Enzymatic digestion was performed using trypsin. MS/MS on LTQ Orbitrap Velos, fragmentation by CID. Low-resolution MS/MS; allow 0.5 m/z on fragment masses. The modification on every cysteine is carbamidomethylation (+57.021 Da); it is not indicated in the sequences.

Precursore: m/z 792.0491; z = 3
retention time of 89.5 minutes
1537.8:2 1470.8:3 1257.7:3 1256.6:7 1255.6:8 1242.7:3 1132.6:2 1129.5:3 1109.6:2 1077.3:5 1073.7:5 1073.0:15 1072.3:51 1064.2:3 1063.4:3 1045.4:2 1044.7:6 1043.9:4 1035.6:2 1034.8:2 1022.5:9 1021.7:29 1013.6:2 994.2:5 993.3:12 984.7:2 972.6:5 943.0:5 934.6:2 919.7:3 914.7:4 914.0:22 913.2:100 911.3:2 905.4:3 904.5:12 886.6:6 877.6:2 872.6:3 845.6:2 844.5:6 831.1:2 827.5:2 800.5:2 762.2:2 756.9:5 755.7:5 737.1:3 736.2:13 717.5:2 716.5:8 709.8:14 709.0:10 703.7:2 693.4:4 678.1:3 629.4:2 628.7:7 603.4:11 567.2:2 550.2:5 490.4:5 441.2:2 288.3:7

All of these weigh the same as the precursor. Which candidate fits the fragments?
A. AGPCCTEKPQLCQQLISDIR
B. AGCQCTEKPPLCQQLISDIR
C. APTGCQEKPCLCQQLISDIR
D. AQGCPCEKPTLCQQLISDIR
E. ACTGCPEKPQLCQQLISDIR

E

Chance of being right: 99%
Peak annotations: 913.2 (y15++), 1072.3 (y18++), 1021.7 (y17++), 736.2 (y12++), 993.3 (y16++), 904.5 (b8), 603.4 (y5), 709.0 (y18-H2O+++), 716.5 (y6), 288.3 (y2), 844.5 (y7), 886.6 (b15++), 972.6 (y8), 943.0 (b16++), 490.4 (y4), 550.2 (b5), 905.4 (b8 M+1), 1470.8 (y12), 1129.5 (b10), 1242.7 (b11), 1132.6 (y9), 717.5 (y6 M+1), 827.5 (y7-NH3), 845.6 (y7 M+1)